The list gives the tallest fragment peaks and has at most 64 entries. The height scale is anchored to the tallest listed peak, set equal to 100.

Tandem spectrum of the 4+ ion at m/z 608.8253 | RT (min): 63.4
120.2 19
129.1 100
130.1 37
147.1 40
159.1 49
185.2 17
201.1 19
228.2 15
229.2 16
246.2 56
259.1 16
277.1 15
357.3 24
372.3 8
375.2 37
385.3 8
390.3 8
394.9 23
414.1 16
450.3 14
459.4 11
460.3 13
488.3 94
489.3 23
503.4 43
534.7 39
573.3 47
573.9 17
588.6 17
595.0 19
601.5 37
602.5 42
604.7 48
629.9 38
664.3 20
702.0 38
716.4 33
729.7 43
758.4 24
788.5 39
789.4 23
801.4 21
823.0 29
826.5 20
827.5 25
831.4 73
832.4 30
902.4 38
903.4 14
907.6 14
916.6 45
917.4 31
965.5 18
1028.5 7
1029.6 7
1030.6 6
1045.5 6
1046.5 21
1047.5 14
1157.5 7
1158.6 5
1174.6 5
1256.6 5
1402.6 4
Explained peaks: 147.1 -> y1, 375.2 -> y3, 488.3 -> y4, 788.5 -> y6, 394.9 -> y6++, 729.7 -> y11++, 259.1 -> b2, 372.3 -> b7++, 1402.6 -> b12, 823.0 -> b14++, 129.1 -> y1-H2O, 357.3 -> y3-H2O, 1256.6 -> b11-H2O, 702.0 -> b12++ or y17+++, 604.7 -> precursor-H2O++++, 159.1 -> imm(W), 489.3 -> y4 isotope, 789.4 -> y6 isotope
First choice: EEAIKTAMTLWKEINWLN(+0.98)LK
Confidence: 95%
Mods: deamidation on N18; Molecular formula: C112H178N26O32S; Monoisotopic mass: 2431.2821 Da; Error: -4.1 ppm; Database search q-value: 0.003

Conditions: Proteins were digested with trypsin. Spectra were recorded on Orbitrap Fusion using HCD fragmentation. Low-resolution MS/MS; allow 0.5 m/z on fragment masses.